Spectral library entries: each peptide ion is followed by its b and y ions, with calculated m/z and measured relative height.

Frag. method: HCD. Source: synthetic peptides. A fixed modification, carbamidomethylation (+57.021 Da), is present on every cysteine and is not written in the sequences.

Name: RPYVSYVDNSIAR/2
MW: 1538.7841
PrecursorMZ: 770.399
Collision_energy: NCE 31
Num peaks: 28
175.119 423 y1
246.156 40 y2
254.161 52 b2
359.240 15 y3
417.224 15 b3
446.272 45 y4
490.745 18 b8²⁺
516.293 39 b4
547.767 21 b9²⁺
560.315 999 y5
591.283 127 b10²⁺
603.325 41 b5
675.342 50 y6
683.344 11 b12²⁺
692.349 44 y12²⁺
766.388 73 b6
774.410 61 y7
865.457 113 b7
937.474 55 y8
980.484 766 b8
1024.506 157 y9
1094.526 50 b9
1123.574 120 y10
1181.559 167 b10
1286.638 98 y11
1294.643 87 b11
1365.680 164 b12
1383.690 500 y12

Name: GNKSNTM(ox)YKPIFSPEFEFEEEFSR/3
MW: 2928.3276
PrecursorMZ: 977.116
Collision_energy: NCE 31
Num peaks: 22
172.072 82 b2
175.119 139 y1
262.151 117 y2
300.167 189 b3
387.199 123 b4
409.219 134 y3
538.262 134 y4
667.305 293 y5
723.315 381 y11²⁺
766.831 123 y12²⁺
796.347 277 y6
912.388 153 b8
943.416 545 y7
1040.483 242 b9
1072.458 376 y8
1219.527 550 y9
1348.569 252 y10
1445.622 999 y11
1484.720 121 b13
1532.654 428 y12
1679.722 236 y13
1889.859 173 y15

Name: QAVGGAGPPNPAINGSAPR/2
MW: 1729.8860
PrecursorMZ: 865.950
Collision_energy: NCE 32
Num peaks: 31
175.119 29 y1
200.103 247 b2
272.172 177 y2
299.171 241 b3
343.209 71 y3
356.193 58 b4
413.214 51 b5
430.241 47 y4
484.251 59 b6
487.262 124 y5
498.765 16 y10²⁺
541.273 34 b7
547.291 53 y11²⁺
595.817 999 y12²⁺
601.305 364 y6
624.328 85 y13²⁺
714.389 102 y7
716.868 26 y16²⁺
766.402 40 y17²⁺
785.426 47 y8
849.421 42 b10
882.479 890 y9
996.522 104 y10
1093.575 424 y11
1190.628 720 y12
1247.649 661 y13
1301.660 18 b15
1318.686 153 y14
1375.708 137 y15
1432.729 434 y16
1531.798 93 y17

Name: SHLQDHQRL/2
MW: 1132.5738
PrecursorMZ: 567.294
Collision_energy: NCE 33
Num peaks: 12
225.098 999 b2
338.182 259 b3
416.262 46 y3
455.249 74 y7²⁺
466.241 61 b4
501.747 84 b8²⁺
523.778 218 y8²⁺
553.320 357 y4
581.268 89 b5
668.347 151 y5
796.406 589 y6
909.490 742 y7

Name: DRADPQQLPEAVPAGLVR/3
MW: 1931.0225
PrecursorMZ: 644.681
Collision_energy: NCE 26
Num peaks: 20
175.119 20 y1
306.695 128 y6²⁺
342.159 137 b6²⁺
406.188 346 b7²⁺
458.199 172 b4
462.730 312 b8²⁺
504.795 371 y10²⁺
515.330 31 y5
575.778 28 b10²⁺
611.297 112 b11²⁺
612.383 664 y6
660.831 42 b12²⁺
683.311 138 b6
711.451 35 y7
782.488 144 y8
811.369 503 b7
911.531 80 y9
924.453 456 b8
1008.584 999 y10
1320.654 32 b12